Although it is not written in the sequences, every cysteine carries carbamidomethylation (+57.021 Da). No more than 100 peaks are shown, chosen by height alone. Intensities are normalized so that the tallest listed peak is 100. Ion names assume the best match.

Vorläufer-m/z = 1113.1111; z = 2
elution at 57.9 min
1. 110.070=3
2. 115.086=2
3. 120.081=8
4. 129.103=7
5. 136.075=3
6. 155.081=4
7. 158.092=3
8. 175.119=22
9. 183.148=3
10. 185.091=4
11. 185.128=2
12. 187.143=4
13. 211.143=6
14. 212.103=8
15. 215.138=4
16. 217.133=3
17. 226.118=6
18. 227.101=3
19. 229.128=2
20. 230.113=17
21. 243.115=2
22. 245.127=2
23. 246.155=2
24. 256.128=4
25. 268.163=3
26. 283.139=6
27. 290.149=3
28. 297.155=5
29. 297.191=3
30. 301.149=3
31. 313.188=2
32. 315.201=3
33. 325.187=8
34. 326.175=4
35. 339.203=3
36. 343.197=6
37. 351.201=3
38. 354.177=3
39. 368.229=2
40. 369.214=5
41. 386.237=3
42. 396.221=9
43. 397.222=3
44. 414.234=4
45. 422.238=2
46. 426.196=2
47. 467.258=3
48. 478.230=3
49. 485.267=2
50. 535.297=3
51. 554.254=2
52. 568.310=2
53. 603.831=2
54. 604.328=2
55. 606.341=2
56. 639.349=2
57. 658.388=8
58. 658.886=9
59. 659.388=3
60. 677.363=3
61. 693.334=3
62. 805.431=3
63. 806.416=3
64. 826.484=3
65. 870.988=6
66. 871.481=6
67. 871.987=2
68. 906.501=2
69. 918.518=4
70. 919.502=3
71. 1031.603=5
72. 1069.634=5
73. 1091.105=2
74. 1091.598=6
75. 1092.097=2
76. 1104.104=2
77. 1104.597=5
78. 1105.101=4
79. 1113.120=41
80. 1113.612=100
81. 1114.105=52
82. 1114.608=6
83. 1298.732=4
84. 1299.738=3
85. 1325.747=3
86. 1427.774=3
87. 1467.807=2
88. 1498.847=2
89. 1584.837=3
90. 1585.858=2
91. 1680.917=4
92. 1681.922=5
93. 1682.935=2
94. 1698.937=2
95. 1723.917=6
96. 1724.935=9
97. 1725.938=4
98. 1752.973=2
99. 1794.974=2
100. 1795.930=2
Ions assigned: 175.119 = y1 | 246.155 = y2 | 535.297 = y5 | 606.341 = y6 | 677.363 = y7 | 805.431 = y8 | 918.518 = y9 | 1031.603 = y10 | 658.388 = y13^2 | 870.988 = y18^2 | 906.501 = y19^2 | 230.113 = b3 | 343.197 = b4 | 414.234 = b5 | 485.267 = b6 | 639.349 = b8 | 919.502 = b20^2 | 158.092 = y1-17 | 229.128 = y2-17 | 1298.732 = y13-17 | 1427.774 = y14-17 | 1723.917 = y18-17 | 1794.974 = y19-17 | 212.103 = b3-18 | 325.187 = b4-18 | 396.221 = b5-18 | 467.258 = b6-18 | 315.201 = a4 | 386.237 = a5 | 1104.104 = prec-18^2 | 1104.597 = prec-17^2 | 155.081 = internal-PG | 185.128 = internal-LA | 187.143 = internal-TL-28 | 215.138 = internal-TL | 226.118 = internal-APG | 290.149 = internal-AAF | 297.155 = internal-AAPG | 313.188 = internal-LQA | 426.196 = internal-PGAAE | 120.081 = imm F | 397.222 = b5-18 isotope | 658.886 = y13^2 isotope | 659.388 = y13^2 2nd isotope | 1105.101 = prec-17^2 isotope | 1299.738 = y13-17 isotope | 1724.935 = y18-17 isotope | 1725.938 = y18-17 2nd isotope
Best candidate: GATLAAPGAAEGARLLQAAFAAAR
ID confidence: 0.99
Other candidates: none
Modified residues: none
Chemical formula: C97H161N31O29
Calculated mass: 2224.2076 Da
Share of listed intensity explained: 40%
Order taken from the database: G1-T3, P7-G8, A9-E11, G12-R14

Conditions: Sample conditions: run type: standard. Frag. method: HCD. Sample: chemically synthesised peptides.